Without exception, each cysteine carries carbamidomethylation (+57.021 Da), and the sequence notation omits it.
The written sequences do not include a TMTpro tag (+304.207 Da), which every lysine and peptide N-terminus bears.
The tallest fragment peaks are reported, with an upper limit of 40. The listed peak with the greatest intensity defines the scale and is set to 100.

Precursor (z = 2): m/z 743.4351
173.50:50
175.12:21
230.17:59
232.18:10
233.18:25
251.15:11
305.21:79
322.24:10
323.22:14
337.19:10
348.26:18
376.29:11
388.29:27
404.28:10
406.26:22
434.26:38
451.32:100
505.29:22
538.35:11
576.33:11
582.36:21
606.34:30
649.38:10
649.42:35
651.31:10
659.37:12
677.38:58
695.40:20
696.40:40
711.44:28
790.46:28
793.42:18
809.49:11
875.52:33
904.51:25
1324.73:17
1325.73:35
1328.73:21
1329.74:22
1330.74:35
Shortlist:
1. EATAINMK - 99%
Chemical formula: C52[13C]14H114N12[15N]4O19S; Precursor error: +2.6 ppm; Explained intensity: 46%; Cleavages seen: 7 of 7; Protein match: Leucine-rich repeat-containing protein 49 (Lrrc49, F7FG58); Protein positions: 704-711; Species: Rattus norvegicus; Measured neutral mass: 1484.856 Da
Fragment assignments:
ion	m/z
y(1)	451.32
intact tag	305.21
b(4)	677.38
y(3)	696.40
b(1)	434.26
b(3)	606.34
b(5)	790.46
b(6)	904.51
a(1)	406.26
b(2)	505.29
y(2)	582.36
b(4)-H2O	659.37
y(4)	809.49
a(4)	649.38

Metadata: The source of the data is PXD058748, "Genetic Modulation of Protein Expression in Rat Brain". The analysed material came from Rattus norvegicus. The sample was digested using trypsin. Data were collected with HCD fragmentation on Orbitrap Fusion.